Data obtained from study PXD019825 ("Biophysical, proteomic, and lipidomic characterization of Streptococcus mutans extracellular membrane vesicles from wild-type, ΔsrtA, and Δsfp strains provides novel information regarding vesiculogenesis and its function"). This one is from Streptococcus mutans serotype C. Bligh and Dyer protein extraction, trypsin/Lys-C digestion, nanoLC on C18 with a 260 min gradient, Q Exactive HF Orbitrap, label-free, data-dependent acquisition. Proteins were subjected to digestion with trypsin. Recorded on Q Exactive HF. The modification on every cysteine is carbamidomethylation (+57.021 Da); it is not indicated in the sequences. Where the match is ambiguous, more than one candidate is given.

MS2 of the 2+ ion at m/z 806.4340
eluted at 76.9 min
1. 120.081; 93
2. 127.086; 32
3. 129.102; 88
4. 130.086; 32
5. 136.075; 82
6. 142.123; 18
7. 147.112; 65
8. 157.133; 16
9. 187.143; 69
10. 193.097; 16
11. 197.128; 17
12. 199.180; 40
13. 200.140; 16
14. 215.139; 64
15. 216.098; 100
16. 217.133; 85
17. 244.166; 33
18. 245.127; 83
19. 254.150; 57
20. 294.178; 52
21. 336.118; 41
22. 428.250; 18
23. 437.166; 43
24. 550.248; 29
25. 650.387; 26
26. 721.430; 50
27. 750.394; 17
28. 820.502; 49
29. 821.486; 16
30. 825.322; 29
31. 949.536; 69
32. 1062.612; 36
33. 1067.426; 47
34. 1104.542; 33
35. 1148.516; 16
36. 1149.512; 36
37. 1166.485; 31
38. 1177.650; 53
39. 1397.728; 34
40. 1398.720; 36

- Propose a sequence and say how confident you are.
  LTGYDIEVAKEVFK - secure, 99%

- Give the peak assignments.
  - y1, 147.112
- y2, 294.178
- y5, 650.387
- y6, 721.430
- y7, 820.502
- y8, 949.536
- y9, 1062.612
- y10, 1177.650
- y12, 1397.728
- b2, 215.139
- b5, 550.248
- y1-18, 129.102
- y1-17, 130.086
- b2-18, 197.128
- b3-18, 254.150
- a2, 187.143
- a3, 244.166
- internal AK, 200.140
- internal GYD, 336.118
- internal EVAK, 428.250
- internal TGYD, 437.166
- imm F, 120.081
- imm Y, 136.075
- y12 iso1, 1398.720